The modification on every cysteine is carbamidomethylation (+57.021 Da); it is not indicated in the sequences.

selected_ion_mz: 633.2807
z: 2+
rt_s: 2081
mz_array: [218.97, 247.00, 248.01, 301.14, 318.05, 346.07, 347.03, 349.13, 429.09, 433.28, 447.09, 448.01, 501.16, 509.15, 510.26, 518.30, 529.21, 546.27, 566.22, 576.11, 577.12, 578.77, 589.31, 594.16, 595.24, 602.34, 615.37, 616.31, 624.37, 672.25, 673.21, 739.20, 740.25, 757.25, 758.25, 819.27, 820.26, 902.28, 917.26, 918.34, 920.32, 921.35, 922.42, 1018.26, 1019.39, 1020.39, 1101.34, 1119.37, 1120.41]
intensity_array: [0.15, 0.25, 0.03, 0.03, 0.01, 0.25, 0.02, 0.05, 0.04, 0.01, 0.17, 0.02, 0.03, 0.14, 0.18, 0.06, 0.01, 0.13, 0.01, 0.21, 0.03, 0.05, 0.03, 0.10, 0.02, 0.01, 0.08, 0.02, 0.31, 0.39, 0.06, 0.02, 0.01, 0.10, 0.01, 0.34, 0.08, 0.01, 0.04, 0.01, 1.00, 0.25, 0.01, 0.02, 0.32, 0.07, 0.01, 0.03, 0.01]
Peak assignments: 349.13 (y3 +TTK), 509.15 (y4 +C), 672.25 (y5 +Y), 819.27 (y6 +F), 920.32 (y7 +T), 1019.39 (y8 +V), 510.26 (y8++), 247.00 (b2 +DM), 346.07 (b3 +V), 447.09 (b4 +T), 594.16 (b5 +F), 757.25 (b6 +Y), 917.26 (b7 +C), 1018.26 (b8 +T), 1119.37 (b9 +T), 902.28 (y7-H2O), 501.16 (y8-H2O++), 429.09 (b4-H2O), 739.20 (b6-H2O), 1101.34 (b9-H2O), 218.97 (a2), 318.05 (a3), 576.11 (b5-H2O or y9++), 624.37 (precursor-H2O++), 448.01 (b4 isotope), 595.24 (b5 isotope), 673.21 (y5 isotope), 758.25 (b6 isotope), 820.26 (y6 isotope), 918.34 (b7 isotope), 921.35 (y7 isotope), 1020.39 (y8 isotope), 1120.41 (b9 isotope)
Assignment: DMVTFYCTTK
Confidence in the match: very high, 99%
Mods: only the fixed ones
Backbone bonds with an ion: 8 of 9
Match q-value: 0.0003
Order not shown by the fragments: D1-M2

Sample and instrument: Sample conditions: run type: standard; material: synthetic tryptic peptide pool. Instrument and fragmentation method: Orbitrap Fusion ETD, CID. Fragments were measured at unit resolution, so match them within 0.5 m/z. The sample consists of synthetic peptides.